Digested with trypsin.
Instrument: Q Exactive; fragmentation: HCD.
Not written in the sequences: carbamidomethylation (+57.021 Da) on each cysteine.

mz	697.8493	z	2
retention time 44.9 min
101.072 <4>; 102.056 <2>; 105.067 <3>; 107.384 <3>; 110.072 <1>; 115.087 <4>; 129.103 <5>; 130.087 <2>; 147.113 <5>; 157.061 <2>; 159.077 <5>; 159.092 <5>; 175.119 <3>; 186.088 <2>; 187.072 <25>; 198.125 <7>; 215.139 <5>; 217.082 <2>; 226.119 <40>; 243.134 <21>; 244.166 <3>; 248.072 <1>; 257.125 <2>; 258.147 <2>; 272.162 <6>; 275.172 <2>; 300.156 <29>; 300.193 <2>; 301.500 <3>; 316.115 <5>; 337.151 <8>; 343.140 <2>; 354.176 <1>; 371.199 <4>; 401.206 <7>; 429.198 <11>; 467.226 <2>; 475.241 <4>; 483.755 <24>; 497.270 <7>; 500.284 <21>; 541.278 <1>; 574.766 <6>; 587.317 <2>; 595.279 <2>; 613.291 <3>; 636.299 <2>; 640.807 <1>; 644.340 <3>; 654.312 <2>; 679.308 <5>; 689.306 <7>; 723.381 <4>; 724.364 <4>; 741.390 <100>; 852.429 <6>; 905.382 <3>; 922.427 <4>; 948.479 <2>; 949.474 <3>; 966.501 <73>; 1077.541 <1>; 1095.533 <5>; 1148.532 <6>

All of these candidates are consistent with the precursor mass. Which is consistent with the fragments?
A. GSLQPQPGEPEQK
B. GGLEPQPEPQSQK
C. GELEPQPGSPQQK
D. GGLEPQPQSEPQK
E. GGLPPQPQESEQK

Chosen: C (GELEPQPGSPQQK). Matched b and y ions per candidate: 3 for A, 3 for B, 13 for C, 2 for D and 2 for E.

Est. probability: 0.99
Annotated peaks: [(101.072, "Imm-Q"), (102.056, "Imm-E"), (129.103, "y1-H2O"), (130.087, "y1-NH3"), (147.113, "y1"), (159.077, "a2"), (187.072, "b2"), (198.125, "internal PQ-CO"), (215.139, "internal EL-CO"), (226.119, "internal PQ"), (243.134, "internal EL"), (257.125, "internal QQ"), (258.147, "y2-NH3"), (272.162, "a3"), (275.172, "y2"), (300.156, "b3"), (354.176, "internal PQQ"), (371.199, "y7 2+"), (401.206, "a4"), (429.198, "b4"), (467.226, "internal PQPGS"), (475.241, "y9-NH3 2+"), (483.755, "y9 2+"), (500.284, "y4"), (587.317, "y5"), (636.299, "b6-H2O"), (644.340, "y6"), (654.312, "b6"), (723.381, "y7-H2O"), (724.364, "y7-NH3"), (741.390, "y7"), (852.429, "y8-NH3"), (949.474, "y9-NH3"), (966.501, "y9"), (1077.541, "y10-H2O")]